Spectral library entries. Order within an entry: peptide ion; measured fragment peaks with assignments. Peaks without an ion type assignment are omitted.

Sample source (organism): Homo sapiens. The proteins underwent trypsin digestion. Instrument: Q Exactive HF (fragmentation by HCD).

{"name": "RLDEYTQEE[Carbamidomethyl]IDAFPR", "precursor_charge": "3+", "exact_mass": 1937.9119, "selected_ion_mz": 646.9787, "x": [136.076, 175.119, 201.124, 229.117, 255.145, 272.172, 380.685, 385.219, 419.240, 490.278, 514.262, 605.304, 649.332, 677.323, 718.388, 750.376, 760.364, 778.372, 878.436, 904.444, 906.432, 1007.479, 1018.448, 1033.491, 1035.476, 1221.547], "I": [24, 20, 26, 15, 26, 28, 12, 21, 21, 88, 48, 100, 14, 41, 63, 11, 27, 29, 11, 35, 39, 26, 14, 28, 73, 18], "label": ["immonium Y", "y1", "int LD-28", "int LD", "y2-17", "y2", "b6-18^2+", "b3", "y3", "y4", "b4", "y5", "a5", "b5", "y6", "a6", "b6-18", "b6", "a7", "y7", "b7", "a8", "b8-17", "y8", "b8", "b9"]}
Reliability: probable

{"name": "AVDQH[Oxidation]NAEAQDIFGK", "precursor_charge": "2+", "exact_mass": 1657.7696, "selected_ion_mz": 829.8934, "x": [129.102, 143.118, 147.113, 171.113, 204.134, 244.093, 351.203, 397.147, 464.287, 579.313, 707.365, 778.413, 907.452, 978.491, 1092.527, 1228.566, 1245.592], "I": [31, 34, 20, 26, 55, 38, 100, 15, 32, 33, 17, 61, 48, 26, 21, 30, 15], "label": ["y1-18", "a2", "y1", "b2", "y2", "int DQ", "y3", "int DQH[Oxidation]", "y4", "y5", "y6", "y7", "y8", "y9", "y10", "y11-17", "y11"]}
Reliability: probable